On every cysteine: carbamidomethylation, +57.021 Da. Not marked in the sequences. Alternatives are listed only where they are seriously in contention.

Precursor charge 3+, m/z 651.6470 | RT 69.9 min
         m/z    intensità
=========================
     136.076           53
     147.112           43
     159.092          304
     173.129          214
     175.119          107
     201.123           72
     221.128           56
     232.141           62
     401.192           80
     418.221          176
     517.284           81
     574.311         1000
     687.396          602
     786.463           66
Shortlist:
1. GTNECDIETFVLGVWGR (confidence 90%)
Modifications: only the fixed ones; Formula: C85H129N23O28S; Calculated monoisotopic mass: 1951.9098 Da; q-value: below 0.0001; From protein: Tubulointerstitial nephritis antigen-like (Tinagl1, Q99JR5); Residues: 441-457; Precursor neutral mass: 1951.919 Da; Residues the ladder does not order: G1-F10
Matched peaks:
574.311: y5
687.396: y6
159.092: imm W
418.221: y3
175.119: y1
517.284: y4
401.192: y3-NH3
786.463: y7
232.141: y2

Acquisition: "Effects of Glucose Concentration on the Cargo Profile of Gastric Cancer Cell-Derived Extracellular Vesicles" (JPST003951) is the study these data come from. Organism: Mus musculus. The sample: strain: GAN-KP gastric cancer cells; material: extracellular vesicles from conditioned medium. The enzyme used for digestion was trypsin. Which instrument? Q Exactive.